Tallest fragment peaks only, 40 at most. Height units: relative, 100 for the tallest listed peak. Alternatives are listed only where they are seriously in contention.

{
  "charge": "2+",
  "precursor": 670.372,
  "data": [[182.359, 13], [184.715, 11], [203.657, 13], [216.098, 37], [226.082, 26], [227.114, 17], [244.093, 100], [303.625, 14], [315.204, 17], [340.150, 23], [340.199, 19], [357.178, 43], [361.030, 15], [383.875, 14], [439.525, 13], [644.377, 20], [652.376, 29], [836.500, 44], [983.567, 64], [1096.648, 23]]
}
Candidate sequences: {"NEIFAIIQALAH": 0.99}
Elemental formula: C62H98N16O17; Monoisotopic mass: 1338.7296 Da; Explained intensity: 77%; Cleavages seen: 6 of 11; Observed mass: 1338.729 Da; Cleavage: one end was not made by the enzyme; Residues whose order the peaks leave open: N1-E2, A5-I6, I7-A9, A11-H12
Peaks accounted for: a2 (216.10) | b2-H2O (226.08) | y2 (227.11) | b2 (244.09) | b3-NH3 (340.15) | y3 (340.20) | b3 (357.18) | y6 (652.38) | y8 (836.50) | y9 (983.57) | y10 (1096.65)

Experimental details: Sampled organism(s): Saccharomyces cerevisiae. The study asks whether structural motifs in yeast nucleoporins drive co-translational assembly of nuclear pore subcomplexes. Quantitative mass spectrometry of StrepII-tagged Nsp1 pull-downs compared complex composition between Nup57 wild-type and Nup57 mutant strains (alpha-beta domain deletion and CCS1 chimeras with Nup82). Sample conditions: material: affinity pull-down eluate. The sample was digested using trypsin. The peptides were measured on Orbitrap Fusion Lumos. Where isotope peaks gave a fragment's charge, it was converted to its singly charged m/z.